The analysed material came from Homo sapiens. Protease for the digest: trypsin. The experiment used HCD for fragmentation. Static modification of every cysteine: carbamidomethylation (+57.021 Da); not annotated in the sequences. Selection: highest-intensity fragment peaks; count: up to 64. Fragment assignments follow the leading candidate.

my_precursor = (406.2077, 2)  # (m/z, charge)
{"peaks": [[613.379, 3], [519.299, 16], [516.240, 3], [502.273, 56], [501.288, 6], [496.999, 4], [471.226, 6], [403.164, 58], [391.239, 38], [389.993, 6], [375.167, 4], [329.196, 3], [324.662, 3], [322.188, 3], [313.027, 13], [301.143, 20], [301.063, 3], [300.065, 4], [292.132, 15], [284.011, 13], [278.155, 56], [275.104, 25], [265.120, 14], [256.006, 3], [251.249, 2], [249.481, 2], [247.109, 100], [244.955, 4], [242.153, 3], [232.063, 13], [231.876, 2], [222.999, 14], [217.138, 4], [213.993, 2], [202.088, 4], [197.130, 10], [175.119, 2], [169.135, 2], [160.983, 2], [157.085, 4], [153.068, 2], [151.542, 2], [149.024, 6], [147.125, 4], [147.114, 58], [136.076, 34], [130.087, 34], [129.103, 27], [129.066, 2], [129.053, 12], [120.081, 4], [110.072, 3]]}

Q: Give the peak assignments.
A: 147.114 is y1 +K, 278.155 is y2 +M, 391.239 is y3 +L, 519.299 is y4 +Q, 129.103 is y1-H2O, 130.087 is y1-NH3, 501.288 is y4-H2O, 502.273 is y4-NH3, 275.104 is b2-H2O, 403.164 is b3-H2O, 516.240 is b4-H2O, 265.120 is a2, 292.132 is int(YQ), 136.076 is Imm-Y

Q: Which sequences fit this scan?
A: EYQLMK
Assignment confidence: fairly confident, 95%
Alternative assignments: none

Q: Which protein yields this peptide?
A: Origin recognition complex subunit 4 (ORC4, O43929), residues 398 to 403.